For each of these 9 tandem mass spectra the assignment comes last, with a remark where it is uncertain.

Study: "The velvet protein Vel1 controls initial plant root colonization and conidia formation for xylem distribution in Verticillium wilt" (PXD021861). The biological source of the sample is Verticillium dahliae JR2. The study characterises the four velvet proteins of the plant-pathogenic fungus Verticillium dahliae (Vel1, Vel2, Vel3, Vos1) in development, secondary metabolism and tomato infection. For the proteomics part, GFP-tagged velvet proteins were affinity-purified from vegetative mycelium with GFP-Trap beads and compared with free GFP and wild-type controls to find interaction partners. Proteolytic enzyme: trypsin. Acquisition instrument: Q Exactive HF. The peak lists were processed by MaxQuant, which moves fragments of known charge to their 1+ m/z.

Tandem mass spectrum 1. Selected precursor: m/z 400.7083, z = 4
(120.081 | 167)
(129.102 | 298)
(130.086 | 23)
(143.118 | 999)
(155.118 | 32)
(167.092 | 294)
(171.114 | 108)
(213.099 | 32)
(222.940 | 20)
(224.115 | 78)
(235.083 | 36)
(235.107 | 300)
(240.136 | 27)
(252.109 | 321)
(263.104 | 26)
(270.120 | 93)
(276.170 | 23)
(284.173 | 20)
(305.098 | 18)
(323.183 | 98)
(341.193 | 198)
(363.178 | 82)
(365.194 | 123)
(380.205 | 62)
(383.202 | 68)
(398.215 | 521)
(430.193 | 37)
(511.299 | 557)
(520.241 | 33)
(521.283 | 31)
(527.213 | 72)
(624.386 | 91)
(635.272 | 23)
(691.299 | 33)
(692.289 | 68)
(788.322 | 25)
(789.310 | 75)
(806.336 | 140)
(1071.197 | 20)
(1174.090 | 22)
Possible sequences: none found

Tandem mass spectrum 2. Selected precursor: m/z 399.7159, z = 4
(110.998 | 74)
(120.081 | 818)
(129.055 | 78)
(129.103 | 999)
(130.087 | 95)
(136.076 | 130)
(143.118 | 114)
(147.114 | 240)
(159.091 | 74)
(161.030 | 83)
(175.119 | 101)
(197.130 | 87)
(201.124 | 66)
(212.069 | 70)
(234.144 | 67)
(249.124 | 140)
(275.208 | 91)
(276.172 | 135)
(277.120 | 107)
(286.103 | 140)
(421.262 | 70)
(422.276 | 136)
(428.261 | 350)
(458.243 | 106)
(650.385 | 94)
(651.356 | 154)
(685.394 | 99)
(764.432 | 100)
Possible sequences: no confident match

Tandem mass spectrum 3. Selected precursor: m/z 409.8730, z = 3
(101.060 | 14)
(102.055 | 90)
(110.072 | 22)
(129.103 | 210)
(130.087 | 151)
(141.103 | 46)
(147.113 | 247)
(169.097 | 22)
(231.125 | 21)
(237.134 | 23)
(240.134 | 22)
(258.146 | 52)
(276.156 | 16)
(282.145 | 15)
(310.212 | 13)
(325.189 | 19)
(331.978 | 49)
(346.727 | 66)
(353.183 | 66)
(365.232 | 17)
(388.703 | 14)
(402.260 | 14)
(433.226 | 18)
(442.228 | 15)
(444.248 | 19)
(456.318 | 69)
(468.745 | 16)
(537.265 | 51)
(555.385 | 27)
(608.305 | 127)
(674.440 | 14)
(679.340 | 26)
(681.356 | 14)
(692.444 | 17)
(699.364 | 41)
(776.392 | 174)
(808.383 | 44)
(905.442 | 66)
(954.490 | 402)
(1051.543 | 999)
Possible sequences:
1. KHGESAADWVK, 35%
Assignments: y1 (147.113) | y1-H2O (129.103) | y7 (776.392) | y1-NH3 (130.087) | immonium E (102.055) | y8 (905.442) | immonium H (110.072) | y7++ (388.703)

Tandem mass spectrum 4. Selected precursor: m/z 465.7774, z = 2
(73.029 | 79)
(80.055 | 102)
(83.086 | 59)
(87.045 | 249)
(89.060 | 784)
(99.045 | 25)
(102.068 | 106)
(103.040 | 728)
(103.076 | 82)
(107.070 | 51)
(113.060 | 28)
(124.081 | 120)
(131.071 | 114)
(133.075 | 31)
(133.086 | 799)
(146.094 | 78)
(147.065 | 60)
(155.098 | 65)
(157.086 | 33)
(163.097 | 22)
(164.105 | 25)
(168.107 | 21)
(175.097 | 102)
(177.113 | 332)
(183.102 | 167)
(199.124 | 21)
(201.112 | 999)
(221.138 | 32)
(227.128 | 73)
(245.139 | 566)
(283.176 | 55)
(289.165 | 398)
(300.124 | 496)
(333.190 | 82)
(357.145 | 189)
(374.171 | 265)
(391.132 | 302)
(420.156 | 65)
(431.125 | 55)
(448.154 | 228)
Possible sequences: unassigned

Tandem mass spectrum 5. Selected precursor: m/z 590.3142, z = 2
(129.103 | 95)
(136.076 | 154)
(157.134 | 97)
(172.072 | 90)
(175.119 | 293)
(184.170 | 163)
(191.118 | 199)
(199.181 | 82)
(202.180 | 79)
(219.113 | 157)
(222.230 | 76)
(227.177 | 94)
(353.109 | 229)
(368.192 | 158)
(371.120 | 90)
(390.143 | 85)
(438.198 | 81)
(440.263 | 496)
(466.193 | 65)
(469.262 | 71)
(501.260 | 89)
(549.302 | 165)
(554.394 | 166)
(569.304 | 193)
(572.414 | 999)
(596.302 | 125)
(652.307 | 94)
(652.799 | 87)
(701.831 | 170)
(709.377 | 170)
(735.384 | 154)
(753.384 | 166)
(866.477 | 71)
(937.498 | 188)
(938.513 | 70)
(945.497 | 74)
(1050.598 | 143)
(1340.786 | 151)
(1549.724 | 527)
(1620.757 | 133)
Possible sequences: not identified

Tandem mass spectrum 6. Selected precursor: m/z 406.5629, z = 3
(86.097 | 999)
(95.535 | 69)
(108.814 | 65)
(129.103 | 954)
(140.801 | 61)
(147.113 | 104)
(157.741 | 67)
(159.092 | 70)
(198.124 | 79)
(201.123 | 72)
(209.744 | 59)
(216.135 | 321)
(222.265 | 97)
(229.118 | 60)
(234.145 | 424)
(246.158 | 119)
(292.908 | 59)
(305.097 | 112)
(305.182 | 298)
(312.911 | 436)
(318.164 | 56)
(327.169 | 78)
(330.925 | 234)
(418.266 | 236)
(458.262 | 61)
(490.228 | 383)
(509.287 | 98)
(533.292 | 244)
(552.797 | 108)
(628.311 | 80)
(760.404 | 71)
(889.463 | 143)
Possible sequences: unidentified

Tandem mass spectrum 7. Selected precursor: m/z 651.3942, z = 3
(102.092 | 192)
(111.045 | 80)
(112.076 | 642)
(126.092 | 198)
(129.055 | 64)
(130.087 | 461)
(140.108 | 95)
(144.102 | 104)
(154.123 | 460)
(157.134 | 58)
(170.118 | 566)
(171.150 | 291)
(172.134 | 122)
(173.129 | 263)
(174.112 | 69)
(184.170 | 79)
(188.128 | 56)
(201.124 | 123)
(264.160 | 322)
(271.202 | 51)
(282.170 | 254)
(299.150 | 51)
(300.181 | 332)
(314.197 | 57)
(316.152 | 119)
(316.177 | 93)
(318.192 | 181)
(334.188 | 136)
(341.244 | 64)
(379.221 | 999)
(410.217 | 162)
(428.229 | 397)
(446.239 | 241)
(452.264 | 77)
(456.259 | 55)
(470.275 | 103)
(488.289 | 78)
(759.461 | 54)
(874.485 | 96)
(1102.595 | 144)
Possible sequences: not identified

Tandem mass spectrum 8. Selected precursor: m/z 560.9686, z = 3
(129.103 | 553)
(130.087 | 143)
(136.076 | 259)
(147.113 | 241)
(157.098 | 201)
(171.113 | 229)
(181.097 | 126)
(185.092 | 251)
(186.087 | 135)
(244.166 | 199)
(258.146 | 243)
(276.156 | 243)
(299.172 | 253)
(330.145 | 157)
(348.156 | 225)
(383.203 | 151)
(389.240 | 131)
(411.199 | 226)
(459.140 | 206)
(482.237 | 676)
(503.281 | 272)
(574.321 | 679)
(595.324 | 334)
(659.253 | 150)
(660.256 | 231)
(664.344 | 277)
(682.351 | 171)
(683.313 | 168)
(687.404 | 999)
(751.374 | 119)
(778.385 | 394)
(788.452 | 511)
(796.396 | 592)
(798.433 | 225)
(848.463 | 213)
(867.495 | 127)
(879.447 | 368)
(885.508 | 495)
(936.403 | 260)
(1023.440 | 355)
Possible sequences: no confident match

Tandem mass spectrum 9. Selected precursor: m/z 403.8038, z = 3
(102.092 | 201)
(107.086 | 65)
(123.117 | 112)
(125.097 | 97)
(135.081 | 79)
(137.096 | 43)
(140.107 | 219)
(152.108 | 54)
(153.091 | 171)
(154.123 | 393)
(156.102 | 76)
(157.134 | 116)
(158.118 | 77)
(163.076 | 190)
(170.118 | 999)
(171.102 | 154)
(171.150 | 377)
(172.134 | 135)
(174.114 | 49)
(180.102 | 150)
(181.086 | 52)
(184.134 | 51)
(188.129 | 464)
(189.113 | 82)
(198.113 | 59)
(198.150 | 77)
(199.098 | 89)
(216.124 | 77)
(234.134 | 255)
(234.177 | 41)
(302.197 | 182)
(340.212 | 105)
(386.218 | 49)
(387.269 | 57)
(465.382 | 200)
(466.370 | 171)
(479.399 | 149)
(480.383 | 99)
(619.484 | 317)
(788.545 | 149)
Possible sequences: unknown